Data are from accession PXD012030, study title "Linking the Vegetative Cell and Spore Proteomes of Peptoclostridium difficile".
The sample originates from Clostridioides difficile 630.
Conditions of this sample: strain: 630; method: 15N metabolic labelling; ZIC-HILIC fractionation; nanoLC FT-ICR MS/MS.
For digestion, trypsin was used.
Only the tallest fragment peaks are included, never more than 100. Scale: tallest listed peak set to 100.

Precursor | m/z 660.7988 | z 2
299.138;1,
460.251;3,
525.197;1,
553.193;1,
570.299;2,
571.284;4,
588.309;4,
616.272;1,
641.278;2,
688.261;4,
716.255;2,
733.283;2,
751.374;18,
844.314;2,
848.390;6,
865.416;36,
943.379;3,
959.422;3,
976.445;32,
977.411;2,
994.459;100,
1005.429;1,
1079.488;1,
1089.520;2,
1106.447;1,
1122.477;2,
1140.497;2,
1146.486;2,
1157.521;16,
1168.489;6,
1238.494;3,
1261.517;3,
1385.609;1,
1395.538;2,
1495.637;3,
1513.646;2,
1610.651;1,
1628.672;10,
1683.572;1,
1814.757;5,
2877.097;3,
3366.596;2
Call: YYENYQVADR [almost certain, 99%]
PTMs: none | Error: +3.6 ppm | Bond coverage: 6 of 9 | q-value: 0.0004 | Species: Clostridioides difficile | Residues the ladder does not order: V7-R10
Labelled peaks: {"y4": 460.251, "y5": 588.309, "y6": 751.374, "y7": 865.416, "y8": 994.459, "y9": 1157.521, "b5": 733.283, "y5-H2O": 570.299, "y5-NH3": 571.284, "y7-NH3": 848.390, "y8-H2O": 976.445, "y9-NH3": 1140.497, "b4-NH3": 553.193, "b5-NH3": 716.255, "b6-NH3": 844.314, "b7-NH3": 943.379, "a2": 299.138}